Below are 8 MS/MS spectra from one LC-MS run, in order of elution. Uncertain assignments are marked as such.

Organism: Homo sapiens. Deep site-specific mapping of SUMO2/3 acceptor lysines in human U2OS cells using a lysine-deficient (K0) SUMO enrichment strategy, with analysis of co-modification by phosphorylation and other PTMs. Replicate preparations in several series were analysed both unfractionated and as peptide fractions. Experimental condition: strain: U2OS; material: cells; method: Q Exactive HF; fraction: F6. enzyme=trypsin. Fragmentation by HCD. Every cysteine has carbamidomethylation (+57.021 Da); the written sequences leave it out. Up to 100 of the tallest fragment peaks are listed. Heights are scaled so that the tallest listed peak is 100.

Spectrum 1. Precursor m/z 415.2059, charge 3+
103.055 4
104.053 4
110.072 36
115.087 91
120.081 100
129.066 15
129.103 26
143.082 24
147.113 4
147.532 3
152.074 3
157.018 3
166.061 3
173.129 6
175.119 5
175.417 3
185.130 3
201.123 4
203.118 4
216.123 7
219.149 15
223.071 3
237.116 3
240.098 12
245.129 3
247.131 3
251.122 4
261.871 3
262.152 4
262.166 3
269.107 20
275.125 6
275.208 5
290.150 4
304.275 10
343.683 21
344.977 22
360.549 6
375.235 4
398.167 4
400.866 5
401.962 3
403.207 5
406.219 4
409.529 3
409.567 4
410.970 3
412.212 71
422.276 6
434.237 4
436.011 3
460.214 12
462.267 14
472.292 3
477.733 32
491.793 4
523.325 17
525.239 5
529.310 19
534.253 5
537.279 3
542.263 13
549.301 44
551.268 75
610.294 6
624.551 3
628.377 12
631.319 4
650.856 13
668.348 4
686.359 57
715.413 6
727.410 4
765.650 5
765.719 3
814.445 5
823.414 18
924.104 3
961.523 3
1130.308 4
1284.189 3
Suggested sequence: [+43.0058]-VFMHHSSLSR
Conf.: 99%
Alternative assignments: none found
PTMs: carbamylation on the N-terminus
Precursor error: +2.5 ppm
Explained intensity: 66%
Backbone bonds with an ion: 9 of 9
Residues whose order the peaks leave open: none
Marked peaks: y1 +R 175.119; y2 +S 262.152; y3 +L 375.235; y4 +S 462.267; y5 +S 549.301; y6 +H 686.359; y6^2 343.683; y7 +H 823.414; y7^2 412.212; y8^2 +M 477.733; y9^2 +F 551.268; b1 +[+43.0058]-V 143.082; b2 +F 290.150; y6-H2O 668.348; y7-H2O^2 403.207; y9-H2O^2 542.263; a1 115.087; precursor-NH3^3 409.529; int SL-CO 173.129; int SL 201.123; int HH-CO 247.131; int MH 269.107; int HH 275.125; M immonium 104.053; H immonium 110.072; F immonium 120.081

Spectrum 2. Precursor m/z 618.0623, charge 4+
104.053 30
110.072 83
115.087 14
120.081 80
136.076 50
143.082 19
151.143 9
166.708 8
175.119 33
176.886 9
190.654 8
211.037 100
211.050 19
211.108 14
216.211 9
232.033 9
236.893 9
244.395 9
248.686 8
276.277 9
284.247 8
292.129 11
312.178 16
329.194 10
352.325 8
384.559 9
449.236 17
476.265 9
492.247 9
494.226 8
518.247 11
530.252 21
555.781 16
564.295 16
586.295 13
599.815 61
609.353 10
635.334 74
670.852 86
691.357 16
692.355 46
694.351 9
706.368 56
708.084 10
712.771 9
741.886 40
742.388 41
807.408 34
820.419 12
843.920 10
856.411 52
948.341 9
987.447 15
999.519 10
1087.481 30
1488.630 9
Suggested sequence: FLQHQMAMAAAAAQTAQLHHHR
Conf.: 99%
Alternative assignments: none found
PTMs: none
Precursor error: +5.5 ppm
Explained intensity: 60%
Backbone bonds with an ion: 12 of 21
Residues whose order the peaks leave open: F1-A7, T15-L18
Marked peaks: y1 +R 175.119; y2 +H 312.178; y3 +H 449.236; y4 +H 586.295; y8 999.519; y9^2 +Q 564.295; y10^2 +A 599.815; y11^2 +A 635.334; y12^2 +A 670.852; y13^2 +A 706.368; y14^2 +A 741.886; y15^2 +M 807.408; b7 856.411; b8 +M 987.447; b8^2 494.226; y9-NH3^2 555.781; int AA-CO 115.087; int AA 143.082; M immonium 104.053; H immonium 110.072; F immonium 120.081; y14^2+i 742.388

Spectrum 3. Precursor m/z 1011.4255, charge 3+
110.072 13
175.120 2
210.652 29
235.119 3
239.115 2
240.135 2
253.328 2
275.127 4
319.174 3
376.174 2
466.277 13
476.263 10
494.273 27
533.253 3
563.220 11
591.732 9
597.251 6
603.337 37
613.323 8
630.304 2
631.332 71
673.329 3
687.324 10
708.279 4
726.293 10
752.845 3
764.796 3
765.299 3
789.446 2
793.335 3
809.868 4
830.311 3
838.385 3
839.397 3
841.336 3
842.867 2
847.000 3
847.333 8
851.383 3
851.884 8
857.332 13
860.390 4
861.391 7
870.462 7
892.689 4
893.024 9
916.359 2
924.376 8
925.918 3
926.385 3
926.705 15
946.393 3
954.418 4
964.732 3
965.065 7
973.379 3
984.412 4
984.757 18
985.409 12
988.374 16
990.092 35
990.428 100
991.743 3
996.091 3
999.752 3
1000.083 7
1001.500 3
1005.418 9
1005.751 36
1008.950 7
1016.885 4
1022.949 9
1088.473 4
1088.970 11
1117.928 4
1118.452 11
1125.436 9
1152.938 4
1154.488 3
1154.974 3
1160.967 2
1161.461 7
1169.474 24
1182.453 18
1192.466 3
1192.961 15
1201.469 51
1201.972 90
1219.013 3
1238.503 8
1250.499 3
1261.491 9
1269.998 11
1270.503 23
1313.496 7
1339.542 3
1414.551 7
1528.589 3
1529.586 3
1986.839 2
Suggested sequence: AALTHHPAAMSNGNMNTMGHMMEMM[+15.9949]GSR
Conf.: 55%
Alternative assignments: AALTHHPAAMSNGNMNTMGHMMEM[+15.9949]MGSR, probability 40%
Marked peaks (top candidate): y1 +R 175.120; y3 +GS 319.174; y5 +MM[+15.9949] 597.251; y6 +E 726.293; y7 +M 857.332; y8 +M 988.374; y9 +H 1125.436; y9^2 563.220; y10 +G 1182.453; y10^2 591.732; y11 +M 1313.496; y12 +T 1414.551; y13 +N 1528.589; y13^2 764.796; y14^2 +M 830.311; y21^2 1152.938; y22^2 +P 1201.469; y23^2 +H 1269.998; b5 494.273; b6 +H 631.332; b9 +PAA 870.462; b10 +M 1001.500; b13^2 +SNG 630.304; b14^2 +N 687.324; b15^2 +M 752.845; b16^2 +N 809.868; b17^2 +T 860.390; b18^2 +M 925.918; b19^2 +G 954.418; b20^2 +H 1022.949; b21^2 +M 1088.473; y5-CH4SO 533.253; y6-H2O 708.279; y7-CH4SO 793.335; y8-CH4SO 924.376; y10-CH4SO 1118.452; y22-CH4SO^2 1169.474; y22-H2O^2 1192.466; y22-NH3^2 1192.961; y23-NH3^2 1261.491; b5-H2O 476.263; b6-H2O 613.323; b17-H2O^2 851.383; b17-NH3^2 851.884; a5 466.277; a6 603.337; precursor-CH4SO^3 990.092; precursor-H2O^3 1005.418; precursor-NH3^3 1005.751; int HP 235.119; int TH 239.115; int PAA 240.135; int HH 275.127; int THH 376.174; H immonium 110.072; y13^2+i 765.299; precursor-CH4SO^3+i 990.428; y22^2+i 1201.972; y23^2+i 1270.503; y13+i 1529.586

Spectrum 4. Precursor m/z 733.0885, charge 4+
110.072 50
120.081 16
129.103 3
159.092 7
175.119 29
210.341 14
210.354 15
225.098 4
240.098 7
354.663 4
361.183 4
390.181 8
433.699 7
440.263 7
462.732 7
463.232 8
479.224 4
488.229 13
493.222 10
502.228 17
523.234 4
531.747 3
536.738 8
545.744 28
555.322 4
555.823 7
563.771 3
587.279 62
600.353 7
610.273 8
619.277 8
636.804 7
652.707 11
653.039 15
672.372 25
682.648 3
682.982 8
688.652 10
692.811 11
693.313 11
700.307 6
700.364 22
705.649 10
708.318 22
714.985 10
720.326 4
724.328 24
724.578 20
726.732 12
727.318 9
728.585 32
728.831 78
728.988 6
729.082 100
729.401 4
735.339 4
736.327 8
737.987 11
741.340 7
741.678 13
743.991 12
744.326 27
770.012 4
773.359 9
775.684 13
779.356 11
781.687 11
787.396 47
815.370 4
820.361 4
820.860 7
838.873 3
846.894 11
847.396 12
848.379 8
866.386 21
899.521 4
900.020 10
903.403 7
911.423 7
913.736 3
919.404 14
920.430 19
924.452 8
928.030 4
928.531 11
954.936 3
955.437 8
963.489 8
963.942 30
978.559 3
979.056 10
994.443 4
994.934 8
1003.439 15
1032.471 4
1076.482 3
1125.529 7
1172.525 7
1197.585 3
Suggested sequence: RHGNQDASHSFFSWFSNHSLPEADR
Conf.: 99%
Alternative assignments: none found
PTMs: none
Precursor error: +5.9 ppm
Explained intensity: 72%
Backbone bonds with an ion: 16 of 24
Residues whose order the peaks leave open: R1-D6, S16-N17, P21-E22, A23-D24
Marked peaks: y1 +R 175.119; y3 +AD 361.183; y5 +PE 587.279; y6 +L 700.364; y7 +S 787.396; y8 +H 924.452; y8^2 462.732; y10 +SN 1125.529; y11^2 +F 636.804; y13^2 +SW 773.359; y14^2 +F 846.894; y15^2 +F 920.430; y16^2 +S 963.942; y17^2 +H 1032.471; y17^3 688.652; y19^3 +AS 741.340; b6 708.318; b6^2 354.663; b7 +A 779.356; b7^2 390.181; b8 +S 866.386; b8^2 433.699; b9 +H 1003.439; b9^2 502.228; b10^2 +S 545.744; b11^2 +F 619.277; b12^2 +F 692.811; b13^2 +S 736.327; b18^3 714.985; b19^3 +S 743.991; b20^3 +L 781.687; y15-H2O^2 911.423; y16-H2O^2 954.936; y16-NH3^2 955.437; b8-H2O 848.379; b9-H2O^2 493.222; b10-H2O^2 536.738; b11-H2O^2 610.273; b13-H2O^2 727.318; b14-H2O^2 820.361; b14-NH3^2 820.860; b17-H2O^2 994.443; b17-NH3^2 994.934; precursor-H2O^4 728.585; precursor-NH3^4 728.831; int SH 225.098; H immonium 110.072; F immonium 120.081; W immonium 159.092; y8^2+i 463.232; b12^2+i 693.313; precursor-NH3^4+i 729.082; y19^3+i 741.678; b19^3+i 744.326; y14^2+i 847.396

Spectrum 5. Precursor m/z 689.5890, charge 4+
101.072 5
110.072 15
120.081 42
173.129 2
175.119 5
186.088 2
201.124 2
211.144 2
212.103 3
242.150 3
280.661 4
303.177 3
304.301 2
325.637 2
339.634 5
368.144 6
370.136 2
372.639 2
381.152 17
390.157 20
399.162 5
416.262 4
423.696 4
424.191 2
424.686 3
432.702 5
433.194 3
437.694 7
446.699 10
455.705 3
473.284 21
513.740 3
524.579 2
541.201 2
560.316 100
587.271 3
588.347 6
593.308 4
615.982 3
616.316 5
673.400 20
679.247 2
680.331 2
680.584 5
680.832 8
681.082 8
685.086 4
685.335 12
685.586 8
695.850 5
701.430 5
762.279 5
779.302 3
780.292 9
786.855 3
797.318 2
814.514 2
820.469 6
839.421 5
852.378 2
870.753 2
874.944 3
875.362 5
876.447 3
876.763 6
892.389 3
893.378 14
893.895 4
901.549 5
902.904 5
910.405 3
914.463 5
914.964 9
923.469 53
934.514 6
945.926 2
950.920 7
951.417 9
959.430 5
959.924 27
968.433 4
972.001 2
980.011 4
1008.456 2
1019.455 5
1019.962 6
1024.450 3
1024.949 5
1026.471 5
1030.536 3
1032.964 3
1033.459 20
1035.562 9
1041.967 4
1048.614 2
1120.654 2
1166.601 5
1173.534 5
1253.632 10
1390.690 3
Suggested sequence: QGSDGNHTIPASSLHSMTNFISGLQR
Conf.: 99%
Alternative assignments: none found
PTMs: none
Precursor error: +4.5 ppm
Explained intensity: 75%
Backbone bonds with an ion: 18 of 25
Residues whose order the peaks leave open: Q1-G2, S3-H7, S12-L14
Marked peaks: y1 +R 175.119; y2 +Q 303.177; y3 +L 416.262; y4 +G 473.284; y5 +S 560.316; y5^2 280.661; y6 +I 673.400; y7 +F 820.469; y8 +N 934.514; y9 +T 1035.562; y10 +M 1166.601; y11 +S 1253.632; y12 +H 1390.690; y12^2 695.850; y15^2 +SSL 839.421; y16^2 +A 874.944; y17^2 +P 923.469; y17^3 615.982; y18^2 +I 980.011; y19^2 +T 1030.536; b2 +QG 186.088; b8 797.318; b8^2 399.162; b9 +I 910.405; b9^2 455.705; b19^2 968.433; b20^2 +F 1041.967; y17-H2O^2 914.463; y17-NH3^2 914.964; b4-H2O 370.136; b6-H2O 541.201; b7-NH3 679.247; b7-H2O^2 339.634; b8-H2O 779.302; b8-NH3 780.292; b8-H2O^2 390.157; b9-H2O 892.389; b9-NH3 893.378; b9-H2O^2 446.699; b16-NH3^2 786.855; b17-NH3^2 852.378; b18-NH3^2 902.904; b19-H2O^2 959.430; b19-NH3^2 959.924; b20-H2O^2 1032.964; b20-NH3^2 1033.459; a1 101.072; precursor-H2O^4 685.086; precursor-NH3^4 685.335; int SL-CO 173.129; int SL 201.124; int IP 211.144; int LQ 242.150; int PASSLH 593.308; H immonium 110.072; F immonium 120.081; y17^3+i 616.316; precursor-NH3^4+i 685.586

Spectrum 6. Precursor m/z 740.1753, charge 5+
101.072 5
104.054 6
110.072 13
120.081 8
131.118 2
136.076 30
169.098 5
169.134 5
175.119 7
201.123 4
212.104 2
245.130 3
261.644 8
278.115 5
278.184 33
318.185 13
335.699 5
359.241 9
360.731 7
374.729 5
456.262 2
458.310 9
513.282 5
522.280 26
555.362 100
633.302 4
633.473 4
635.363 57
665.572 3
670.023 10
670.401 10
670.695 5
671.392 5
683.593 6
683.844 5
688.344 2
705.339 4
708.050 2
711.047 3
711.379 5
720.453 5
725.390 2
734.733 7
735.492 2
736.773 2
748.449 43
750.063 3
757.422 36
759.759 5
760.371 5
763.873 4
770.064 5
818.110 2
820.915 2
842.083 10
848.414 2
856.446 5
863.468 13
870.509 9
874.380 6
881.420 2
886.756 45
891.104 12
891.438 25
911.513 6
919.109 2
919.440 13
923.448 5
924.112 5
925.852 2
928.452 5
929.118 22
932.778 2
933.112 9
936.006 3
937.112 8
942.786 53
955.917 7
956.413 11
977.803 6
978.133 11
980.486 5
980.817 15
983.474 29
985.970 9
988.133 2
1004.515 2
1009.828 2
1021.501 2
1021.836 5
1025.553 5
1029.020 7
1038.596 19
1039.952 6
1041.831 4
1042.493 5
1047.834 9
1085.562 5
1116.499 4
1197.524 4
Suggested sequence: RHLDLIYNFGCHLTDDYRPGVDPALSDPVLAR isolated at M+1
Conf.: 90%
Alternative assignments: none found
PTMs: only the fixed ones
Explained intensity: 75%
Backbone bonds with an ion: 20 of 31
Residues whose order the peaks leave open: R1-D4, G10-H12, T14-D15, Y17-V21, L30-A31
Marked peaks: y1 +R 175.119; y3 +LA 359.241; y4 +V 458.310; y5 +P 555.362; y5^2 278.184; y6^2 +D 335.699; y7 +S 757.422; y8 +L 870.509; y10 +PA 1038.596; y16^2 863.468; y19^2 +TDD 1029.020; y20^2 +L 1085.562; y23^3 +GCH 842.083; y24^3 +F 891.104; y25^3 +N 929.118; y26^3 +Y 983.474; b4 522.280; b4^2 261.644; b5 +L 635.363; b5^2 318.185; b6 +I 748.449; b6^2 374.729; b7 +Y 911.513; b7^2 456.262; b8 +N 1025.553; b8^2 513.282; b12^2 763.873; b15^2 +LTD 928.452; b16^2 +D 985.970; b21^3 848.414; b22^3 +D 886.756; b23^3 +P 919.109; b24^3 +A 942.786; b25^3 +L 980.486; b27^3 +SD 1047.834; b15-H2O^2 919.440; a6 720.453; int PA 169.098; int LS 201.123; int YN 278.115; H immonium 110.072; F immonium 120.081; Y immonium 136.076; y24^3+i 891.438; b25^3+i 980.817

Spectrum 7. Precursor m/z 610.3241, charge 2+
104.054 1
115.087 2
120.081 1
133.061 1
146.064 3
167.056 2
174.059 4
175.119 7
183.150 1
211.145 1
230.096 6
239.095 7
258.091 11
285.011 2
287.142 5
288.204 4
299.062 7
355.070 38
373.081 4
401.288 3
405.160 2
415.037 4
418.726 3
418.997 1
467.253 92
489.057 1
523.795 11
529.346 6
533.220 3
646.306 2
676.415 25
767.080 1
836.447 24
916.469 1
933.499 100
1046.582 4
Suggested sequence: [+42.0106]-MLPCFQLLR
Conf.: 99%
Alternative assignments: none found
PTMs: acetylation on the N-terminus
Precursor error: +6.8 ppm
Explained intensity: 82%
Backbone bonds with an ion: 8 of 8
Residues whose order the peaks leave open: none
Marked peaks: y1 +R 175.119; y2 +L 288.204; y3 +L 401.288; y4 +Q 529.346; y5 +F 676.415; y6 +C 836.447; y6^2 418.726; y7 +P 933.499; y7^2 467.253; y8 +L 1046.582; y8^2 523.795; b1 +[+42.0106]-M 174.059; b2 +L 287.142; y7-NH3 916.469; a1 146.064; int LP-CO 183.150; int LP 211.145; int PC-CO 230.096; int PC 258.091; int PCF 405.160; int PCFQ 533.220; int PCFQL 646.306; M immonium 104.054; F immonium 120.081

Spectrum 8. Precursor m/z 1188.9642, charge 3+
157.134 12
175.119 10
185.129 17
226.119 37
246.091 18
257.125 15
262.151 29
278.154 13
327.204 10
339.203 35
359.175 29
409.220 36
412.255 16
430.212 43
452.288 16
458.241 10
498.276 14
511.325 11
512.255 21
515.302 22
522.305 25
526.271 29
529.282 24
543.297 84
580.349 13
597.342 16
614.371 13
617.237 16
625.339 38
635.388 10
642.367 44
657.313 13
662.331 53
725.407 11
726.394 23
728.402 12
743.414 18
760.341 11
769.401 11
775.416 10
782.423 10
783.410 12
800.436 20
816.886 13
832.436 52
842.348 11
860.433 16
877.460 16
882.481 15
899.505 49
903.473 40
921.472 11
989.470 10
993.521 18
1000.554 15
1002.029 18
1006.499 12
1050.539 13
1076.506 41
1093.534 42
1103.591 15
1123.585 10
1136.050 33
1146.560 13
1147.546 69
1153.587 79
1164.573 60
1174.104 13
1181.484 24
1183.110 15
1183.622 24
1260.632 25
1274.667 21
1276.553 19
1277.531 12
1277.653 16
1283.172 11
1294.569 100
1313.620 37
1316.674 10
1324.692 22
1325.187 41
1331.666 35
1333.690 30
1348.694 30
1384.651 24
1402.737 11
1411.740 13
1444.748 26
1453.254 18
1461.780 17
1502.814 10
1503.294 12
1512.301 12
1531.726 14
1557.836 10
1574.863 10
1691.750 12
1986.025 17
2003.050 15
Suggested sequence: AIMNLVTGVTSLTFNPTTEILAIASEKM[+15.9949]KEAVR
Conf.: 90%
Alternative assignments: none found
PTMs: oxidation on M28
Precursor error: -6.6 ppm
Explained intensity: 35%
Backbone bonds with an ion: 10 of 32
Residues whose order the peaks leave open: A1-I2, M3-N4, S11-L12, T13-V32
Marked peaks: y1 +R 175.119; y21^2 1183.110; y23^2 +SL 1283.172; y24^2 +T 1333.690; y26^2 +GV 1411.740; b2 +AI 185.129; b4 +MN 430.212; b5 +L 543.297; b6 +V 642.367; b7 +T 743.414; b8 +G 800.436; b9 +V 899.505; b10 +T 1000.554; y18-NH3^2 993.521; y19-NH3^2 1050.539; y20-H2O^2 1123.585; y21-H2O^2 1174.104; y23-NH3^2 1274.667; y24-H2O^2 1324.692; y24-NH3^2 1325.187; y26-H2O^2 1402.737; y27-H2O^2 1453.254; y28-H2O^2 1502.814; y28-NH3^2 1503.294; b5-NH3 526.271; b6-NH3 625.339; b7-H2O 725.407; b7-NH3 726.394; b8-H2O 782.423; b8-NH3 783.410; b9-NH3 882.481; b12-NH3 1183.622; a2 157.134; a5 515.302; a6 614.371; int NLV 327.204; int IMN 359.175; int MNLV 458.241